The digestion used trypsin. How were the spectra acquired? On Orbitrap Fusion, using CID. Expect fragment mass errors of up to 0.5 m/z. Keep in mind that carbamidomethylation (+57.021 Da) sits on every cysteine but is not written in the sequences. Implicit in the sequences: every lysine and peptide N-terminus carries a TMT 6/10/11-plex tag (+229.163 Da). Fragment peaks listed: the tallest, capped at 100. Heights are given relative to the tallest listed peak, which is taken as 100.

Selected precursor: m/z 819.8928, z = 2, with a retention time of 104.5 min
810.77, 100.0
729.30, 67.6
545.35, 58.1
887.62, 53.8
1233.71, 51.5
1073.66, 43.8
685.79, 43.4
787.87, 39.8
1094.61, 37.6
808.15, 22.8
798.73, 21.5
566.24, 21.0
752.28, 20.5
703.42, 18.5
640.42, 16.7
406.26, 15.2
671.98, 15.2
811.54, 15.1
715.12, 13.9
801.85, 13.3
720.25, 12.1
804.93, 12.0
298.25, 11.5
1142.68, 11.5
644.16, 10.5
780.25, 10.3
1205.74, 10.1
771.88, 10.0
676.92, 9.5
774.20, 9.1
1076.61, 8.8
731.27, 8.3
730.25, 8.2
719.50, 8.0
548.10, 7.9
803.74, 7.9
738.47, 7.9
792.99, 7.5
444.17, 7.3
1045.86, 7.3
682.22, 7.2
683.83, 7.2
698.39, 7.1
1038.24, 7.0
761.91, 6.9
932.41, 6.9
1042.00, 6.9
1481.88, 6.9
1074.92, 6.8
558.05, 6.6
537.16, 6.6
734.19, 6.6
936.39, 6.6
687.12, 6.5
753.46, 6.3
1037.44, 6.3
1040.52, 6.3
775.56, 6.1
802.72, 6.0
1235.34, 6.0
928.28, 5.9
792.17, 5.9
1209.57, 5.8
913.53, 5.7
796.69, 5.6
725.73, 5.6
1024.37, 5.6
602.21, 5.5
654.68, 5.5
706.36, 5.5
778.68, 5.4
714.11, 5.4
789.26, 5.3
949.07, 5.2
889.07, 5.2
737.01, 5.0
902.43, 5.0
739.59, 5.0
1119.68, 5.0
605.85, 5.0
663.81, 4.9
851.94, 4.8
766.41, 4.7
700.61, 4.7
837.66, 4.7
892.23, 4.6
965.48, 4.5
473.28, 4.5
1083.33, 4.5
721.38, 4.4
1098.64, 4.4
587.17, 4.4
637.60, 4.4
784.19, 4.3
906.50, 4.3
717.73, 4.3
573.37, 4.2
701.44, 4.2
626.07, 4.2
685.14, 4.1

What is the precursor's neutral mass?
Mass (neutral) 1637.771 Da, computed as (m/z − 1.00728) × 2.

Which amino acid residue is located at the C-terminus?
Tyrosine [Y].

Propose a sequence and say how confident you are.
SIDGTLAWCHSY (firm)

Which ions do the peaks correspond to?
406.26 (y3) | 545.35 (b3) | 566.24 (y4) | 685.79 (b10++) | 703.42 (b5) | 729.30 (b11++) | 752.28 (y5) | 753.46 (y5 M+1) | 810.77 (precursor-H2O++) | 887.62 (b7) | 936.39 (y7) | 1037.44 (y8) | 1073.66 (b8) | 1076.61 (y9-H2O) | 1094.61 (y9) | 1209.57 (y10) | 1233.71 (b9)

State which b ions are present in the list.
b3, b5, b7, b8, b9, b10 and b11.

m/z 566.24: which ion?
You are looking at y4 at m/z 566.24, which corresponds to the last 4 residues (CHSY), charge 1+.